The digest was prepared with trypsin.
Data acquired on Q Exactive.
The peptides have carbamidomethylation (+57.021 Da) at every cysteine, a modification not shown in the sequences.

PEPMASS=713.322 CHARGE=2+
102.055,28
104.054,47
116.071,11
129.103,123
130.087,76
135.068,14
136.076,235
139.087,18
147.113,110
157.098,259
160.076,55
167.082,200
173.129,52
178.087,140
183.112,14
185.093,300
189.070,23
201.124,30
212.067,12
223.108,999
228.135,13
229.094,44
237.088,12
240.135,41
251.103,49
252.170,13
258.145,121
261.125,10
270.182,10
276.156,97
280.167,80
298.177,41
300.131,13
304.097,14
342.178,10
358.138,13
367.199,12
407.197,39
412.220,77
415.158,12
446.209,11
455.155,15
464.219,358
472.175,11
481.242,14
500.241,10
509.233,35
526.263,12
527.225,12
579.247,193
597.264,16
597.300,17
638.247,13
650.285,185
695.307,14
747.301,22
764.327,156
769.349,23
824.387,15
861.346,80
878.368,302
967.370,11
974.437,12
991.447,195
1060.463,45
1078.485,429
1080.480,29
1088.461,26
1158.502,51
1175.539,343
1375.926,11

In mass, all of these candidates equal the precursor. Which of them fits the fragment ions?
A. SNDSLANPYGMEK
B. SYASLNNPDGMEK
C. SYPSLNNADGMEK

Which one? C, SYPSLNNADGMEK.

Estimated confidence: 99%
Matched peaks: 102.06 is immonium E, 104.05 is immonium M, 129.10 is y1-H2O, 130.09 is y1-NH3, 136.08 is immonium Y, 147.11 is y1, 157.10 is int(PS-CO), 167.08 is int(PS-H2O), 173.13 is int(SL-CO), 183.11 is int(SL-H2O), 185.09 is int(PS), 189.07 is int(GM), 201.12 is int(SL), 223.11 is a2, 228.14 is int(LN), 229.09 is int(NN), 251.10 is b2, 258.15 is y2-H2O, 261.13 is int(YP), 276.16 is y2, 280.17 is int(PSL-H2O), 298.18 is int(PSL), 300.13 is int(NNA), 304.10 is int(DGM), 342.18 is int(LNN), 358.14 is int(NADG), 407.20 is y3, 412.22 is int(PSLN), 415.16 is int(NNAD), 446.21 is y4-H2O, 464.22 is y4, 526.26 is int(PSLNN), 579.25 is y5, 597.30 is int(PSLNNA), 650.29 is y6, 747.30 is y7-NH3, 764.33 is y7, 861.35 is y8-NH3, 878.37 is y8, 991.45 is y9, 1078.49 is y10, 1158.50 is y11-NH3, 1175.54 is y11